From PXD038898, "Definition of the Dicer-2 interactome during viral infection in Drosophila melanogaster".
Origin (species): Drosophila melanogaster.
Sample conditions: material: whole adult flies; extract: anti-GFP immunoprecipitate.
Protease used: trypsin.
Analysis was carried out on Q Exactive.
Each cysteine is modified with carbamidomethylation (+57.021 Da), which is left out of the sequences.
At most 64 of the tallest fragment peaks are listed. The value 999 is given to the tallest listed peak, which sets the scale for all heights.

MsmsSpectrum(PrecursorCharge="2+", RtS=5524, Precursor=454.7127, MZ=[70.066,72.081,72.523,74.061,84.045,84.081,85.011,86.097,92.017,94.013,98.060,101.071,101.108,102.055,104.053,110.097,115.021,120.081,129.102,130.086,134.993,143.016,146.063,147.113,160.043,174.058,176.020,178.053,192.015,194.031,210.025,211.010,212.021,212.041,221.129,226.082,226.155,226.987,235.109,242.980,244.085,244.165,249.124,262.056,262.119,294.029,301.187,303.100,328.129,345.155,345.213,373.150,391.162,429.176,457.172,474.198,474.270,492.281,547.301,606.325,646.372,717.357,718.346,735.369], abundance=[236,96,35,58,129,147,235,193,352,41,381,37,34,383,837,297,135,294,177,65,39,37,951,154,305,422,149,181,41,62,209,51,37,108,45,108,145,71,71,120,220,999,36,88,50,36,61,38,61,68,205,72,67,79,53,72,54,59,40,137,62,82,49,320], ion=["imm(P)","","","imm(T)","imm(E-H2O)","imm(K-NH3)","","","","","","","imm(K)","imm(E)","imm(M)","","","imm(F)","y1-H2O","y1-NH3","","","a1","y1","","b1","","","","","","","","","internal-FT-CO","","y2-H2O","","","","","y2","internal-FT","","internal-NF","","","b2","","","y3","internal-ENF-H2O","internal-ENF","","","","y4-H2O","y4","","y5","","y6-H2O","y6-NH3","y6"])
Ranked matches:
- [+42.0106]-MENFTPK | very strong
Modifications: acetylation on the N-terminus | Molecular formula: C40H61N9O13S | Monoisotopic mass: 907.4110 Da | Bond coverage: 6 of 6 | Source protein: Spectrin alpha chain (alpha-Spec, P13395) | Organism: Drosophila melanogaster